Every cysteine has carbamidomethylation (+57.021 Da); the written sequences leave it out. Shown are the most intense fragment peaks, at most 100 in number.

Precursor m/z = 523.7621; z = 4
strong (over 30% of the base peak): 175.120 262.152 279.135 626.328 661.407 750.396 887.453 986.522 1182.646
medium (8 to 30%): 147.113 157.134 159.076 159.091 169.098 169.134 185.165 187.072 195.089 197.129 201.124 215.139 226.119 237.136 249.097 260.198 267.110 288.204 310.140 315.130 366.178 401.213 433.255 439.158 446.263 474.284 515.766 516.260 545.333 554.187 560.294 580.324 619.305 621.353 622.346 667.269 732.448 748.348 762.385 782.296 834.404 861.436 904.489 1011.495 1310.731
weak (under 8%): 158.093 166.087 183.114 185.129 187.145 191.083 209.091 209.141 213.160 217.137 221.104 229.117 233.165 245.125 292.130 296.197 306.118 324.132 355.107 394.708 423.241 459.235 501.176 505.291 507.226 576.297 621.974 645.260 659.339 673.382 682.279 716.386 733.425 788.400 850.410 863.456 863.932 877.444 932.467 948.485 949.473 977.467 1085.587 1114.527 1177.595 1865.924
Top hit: VEHGEDDKPVVHEFWLR
Confidence: 99%
Mods: none | Chemical formula: C95H138N26O28 | Explained intensity: 39% | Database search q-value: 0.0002 | Protein's organism: Streptomyces rimosus | Precursor neutral mass: 2091.019 Da
Annotation: y1 at 175.12, y2 at 288.20, y3 at 474.28, y4 at 621.35, y5 at 750.40, y6 at 887.45, y7 at 986.52, y8 at 1085.59, y9 at 1182.65, y10 at 1310.73, y14++ at 863.93, y14+++ at 576.30, y15++ at 932.47, y15+++ at 621.97, b2 at 229.12, b3 at 366.18, b6 at 667.27, b7 at 782.30, y1-NH3 at 158.09, y12-NH3++ at 762.39, a2 at 201.12, int PVV at 296.20, int EHG-H2O at 306.12, int EHG at 324.13, int PVVH at 433.26, int HGED at 439.16, W immonium at 159.09

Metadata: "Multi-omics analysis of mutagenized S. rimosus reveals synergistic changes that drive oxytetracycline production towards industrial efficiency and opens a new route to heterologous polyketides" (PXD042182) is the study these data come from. This sample is of Streptomyces rimosus subsp. rimosus origin. Conditions of this sample: material: cells. Protease for the digest: trypsin. For these measurements the instrument was Q Exactive HF. Fragment peaks have been charge-reduced to 1+ wherever their charge could be determined.